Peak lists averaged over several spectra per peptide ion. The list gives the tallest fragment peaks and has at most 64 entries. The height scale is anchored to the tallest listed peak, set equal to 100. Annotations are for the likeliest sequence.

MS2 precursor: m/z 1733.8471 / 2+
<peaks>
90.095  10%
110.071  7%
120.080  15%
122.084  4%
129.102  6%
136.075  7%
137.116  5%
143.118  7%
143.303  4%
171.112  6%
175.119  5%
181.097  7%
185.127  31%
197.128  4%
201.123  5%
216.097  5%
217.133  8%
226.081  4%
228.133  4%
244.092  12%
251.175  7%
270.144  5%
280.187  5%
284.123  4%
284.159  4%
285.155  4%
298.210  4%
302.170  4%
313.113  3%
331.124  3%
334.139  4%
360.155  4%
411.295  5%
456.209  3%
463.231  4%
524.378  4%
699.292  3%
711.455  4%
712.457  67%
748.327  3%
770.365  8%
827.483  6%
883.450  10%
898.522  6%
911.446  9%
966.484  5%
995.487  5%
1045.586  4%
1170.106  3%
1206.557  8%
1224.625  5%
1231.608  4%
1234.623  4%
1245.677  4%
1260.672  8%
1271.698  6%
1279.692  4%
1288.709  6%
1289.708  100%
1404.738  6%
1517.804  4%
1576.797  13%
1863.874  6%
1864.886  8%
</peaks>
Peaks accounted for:
m/z 712.457: y5-NH3
m/z 120.080: imm. F
m/z 143.118: a2
m/z 171.112: b2
m/z 284.159: int. STL-H2O
m/z 284.123: int. PDA
m/z 360.155: int. DPF
m/z 285.155: b3
m/z 334.139: int. FAD
m/z 302.170: int. STL
m/z 1245.677: y22-NH3++
m/z 711.455: y5-H2O
m/z 1279.692: y10-NH3
m/z 463.231: int. PFFA
Candidates, best first: {"GINES(gg)DMVLMPDASTAVIDPFFADSTLIIR(gg)": 0.60, "PISAAVKEFFGSSQLSQFM(ox)DQNNPLSEITHK": 0.15}
The fragments do not clearly separate these candidates.

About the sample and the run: Taxon: Escherichia coli. Fragmentation type: HCD.